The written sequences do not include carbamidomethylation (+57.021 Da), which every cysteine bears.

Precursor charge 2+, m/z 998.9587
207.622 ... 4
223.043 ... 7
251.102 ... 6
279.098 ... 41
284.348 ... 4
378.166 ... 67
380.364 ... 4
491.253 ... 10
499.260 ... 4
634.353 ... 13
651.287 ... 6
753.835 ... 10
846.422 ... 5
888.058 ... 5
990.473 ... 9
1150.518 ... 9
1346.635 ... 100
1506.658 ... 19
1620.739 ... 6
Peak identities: y5 at 634.353 | y7 +PD at 846.422 | y9 +GS at 990.473 | y10 +C at 1150.518 | y12 +PV at 1346.635 | y13 +C at 1506.658 | y13++ at 753.835 | b2 +DY at 279.098 | b3 +V at 378.166 | b4 +L at 491.253 | b5 +C at 651.287 | b14 at 1620.739 | a2 at 251.102
Peptide candidates:
#1 DYVLCPVCGSPDTRTEK (confidence 99%)
Modifications: only the fixed ones; Monoisotopic mass: 1995.9030 Da; Mass error: -0.1 ppm; Intensity explained: 92%; Bond coverage: 9 of 16; Source protein: Translation initiation factor 2 subunit beta (eIF-2B, A0A060HU69); Position in protein: 104-120; Neutral mass: 1995.903 Da

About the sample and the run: The analysed material came from Nitrososphaera viennensis EN76. Sample details: strain: EN76; material: cells; treatment: copper limitation (TETA chelator); time: 13 days; extract: TRIzol protein extract. Protein cleavage by trypsin. Recorded on Q Exactive Plus. Processing: isotope clusters collapsed and converted to charge 1; other peaks left as measured.